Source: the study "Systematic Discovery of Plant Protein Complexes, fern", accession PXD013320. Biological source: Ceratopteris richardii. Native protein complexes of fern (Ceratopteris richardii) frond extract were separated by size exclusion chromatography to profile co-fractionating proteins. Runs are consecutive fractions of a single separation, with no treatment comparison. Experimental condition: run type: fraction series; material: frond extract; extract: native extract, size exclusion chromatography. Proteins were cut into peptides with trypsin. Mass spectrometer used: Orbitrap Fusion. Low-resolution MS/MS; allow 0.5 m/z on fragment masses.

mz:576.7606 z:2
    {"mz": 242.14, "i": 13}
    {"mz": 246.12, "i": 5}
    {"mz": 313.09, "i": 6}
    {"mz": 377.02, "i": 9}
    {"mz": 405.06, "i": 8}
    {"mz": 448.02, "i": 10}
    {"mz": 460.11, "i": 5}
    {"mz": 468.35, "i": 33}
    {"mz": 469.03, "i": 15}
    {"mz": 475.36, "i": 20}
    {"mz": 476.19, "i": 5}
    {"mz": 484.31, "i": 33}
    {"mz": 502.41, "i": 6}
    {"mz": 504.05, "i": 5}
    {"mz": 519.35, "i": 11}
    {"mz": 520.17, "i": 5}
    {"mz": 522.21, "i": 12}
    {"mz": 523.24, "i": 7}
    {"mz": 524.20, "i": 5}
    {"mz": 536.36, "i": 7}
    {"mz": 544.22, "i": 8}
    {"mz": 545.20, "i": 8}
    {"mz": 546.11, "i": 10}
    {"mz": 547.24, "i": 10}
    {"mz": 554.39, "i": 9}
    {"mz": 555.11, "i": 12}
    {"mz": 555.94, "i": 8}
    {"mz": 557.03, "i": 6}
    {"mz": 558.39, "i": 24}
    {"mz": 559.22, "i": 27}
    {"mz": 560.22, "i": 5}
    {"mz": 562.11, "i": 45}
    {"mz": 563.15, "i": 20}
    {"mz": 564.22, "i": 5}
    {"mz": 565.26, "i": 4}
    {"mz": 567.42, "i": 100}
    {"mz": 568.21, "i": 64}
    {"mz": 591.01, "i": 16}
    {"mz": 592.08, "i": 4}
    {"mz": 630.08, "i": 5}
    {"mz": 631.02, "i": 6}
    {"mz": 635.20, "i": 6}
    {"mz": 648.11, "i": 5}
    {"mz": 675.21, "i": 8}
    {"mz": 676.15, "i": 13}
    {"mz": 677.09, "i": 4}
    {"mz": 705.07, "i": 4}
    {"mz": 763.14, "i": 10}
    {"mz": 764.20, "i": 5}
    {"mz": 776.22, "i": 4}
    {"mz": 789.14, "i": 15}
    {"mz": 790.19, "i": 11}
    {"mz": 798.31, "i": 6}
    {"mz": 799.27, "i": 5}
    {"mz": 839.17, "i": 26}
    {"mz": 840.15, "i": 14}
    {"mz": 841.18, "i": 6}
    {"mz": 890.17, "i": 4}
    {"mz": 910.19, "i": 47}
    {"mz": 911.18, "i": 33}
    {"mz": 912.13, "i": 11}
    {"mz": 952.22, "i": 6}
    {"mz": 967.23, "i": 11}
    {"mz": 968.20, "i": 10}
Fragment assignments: prec-H2O++ (567.42); y5 (562.11); y8++ (468.35); y5 iso1 (563.15); b5 (591.01); y7 (789.14); y9++ (519.35); y4 (448.02); y3 (377.02); y6 (675.21); y2 (246.12); b4-H2O (460.11); b5 iso1 (592.08); b8-NH3 (890.17); b6 (705.07); b7 (776.22)
Putative peptide: DTM[Oxidation]NINAMAR
Confidence: 99%
Modifications: oxidation on M3
Molecular formula: C44H77N15O17S2
Share of listed intensity explained: 33%
Backbone bonds with an ion: 8 of 9
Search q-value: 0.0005
Stretches of unproven order: A9-R10